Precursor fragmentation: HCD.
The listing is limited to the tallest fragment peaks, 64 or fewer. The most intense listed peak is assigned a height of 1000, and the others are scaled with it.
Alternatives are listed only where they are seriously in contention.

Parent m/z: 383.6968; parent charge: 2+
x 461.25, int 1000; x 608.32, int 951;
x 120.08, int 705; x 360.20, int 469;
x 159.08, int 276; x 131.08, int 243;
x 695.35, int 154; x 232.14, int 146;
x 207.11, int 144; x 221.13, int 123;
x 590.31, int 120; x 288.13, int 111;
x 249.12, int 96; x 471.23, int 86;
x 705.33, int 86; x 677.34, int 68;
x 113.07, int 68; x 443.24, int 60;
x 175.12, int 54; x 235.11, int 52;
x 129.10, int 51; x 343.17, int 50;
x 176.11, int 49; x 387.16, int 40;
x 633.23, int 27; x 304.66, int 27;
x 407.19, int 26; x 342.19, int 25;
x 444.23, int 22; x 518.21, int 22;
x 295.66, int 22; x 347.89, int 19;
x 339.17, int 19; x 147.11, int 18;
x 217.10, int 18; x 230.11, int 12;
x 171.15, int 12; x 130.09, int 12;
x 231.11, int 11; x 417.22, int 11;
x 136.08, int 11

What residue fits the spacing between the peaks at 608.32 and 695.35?
The gap comes to 87.03. The residue that fits is serine (S), residue mass 87.03.

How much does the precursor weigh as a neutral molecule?
Multiplying (m/z − 1.00728) by 2 gives a neutral mass of 765.379 Da.

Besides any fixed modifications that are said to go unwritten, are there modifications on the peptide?
None to report.

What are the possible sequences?
#1 ASFTQGR (confidence 0.99)

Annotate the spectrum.
120.08 (Imm-F), 131.08 (a2), 159.08 (b2), 175.12 (y1), 207.11 (int(SF-CO)), 217.10 (int(SF-H2O)), 221.13 (int(FT-CO)), 230.11 (int(TQ)), 231.11 (int(FT-H2O)), 232.14 (y2), 235.11 (int(SF)), 249.12 (int(FT)), 288.13 (b3-H2O), 295.66 (y5-H2O^2), 304.66 (y5^2), 339.17 (y6-H2O^2), 342.19 (y3-H2O), 343.17 (y3-NH3), 360.20 (y3), 407.19 (b4), 443.24 (y4-H2O), 461.25 (y4), 590.31 (y5-H2O), 608.32 (y5), 677.34 (y6-H2O), 695.35 (y6)

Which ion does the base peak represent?
m/z 461.25 is assigned as y4, that is, the last 4 residues (TQGR), charge 1+.

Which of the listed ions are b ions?
b2 and b4.

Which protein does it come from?
FK506-binding protein-like (FKBPL, Q9UIM3), residues 190 to 196.

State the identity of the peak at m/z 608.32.
You are looking at y5 at m/z 608.32, which corresponds to the last 5 residues (FTQGR), charge 1+.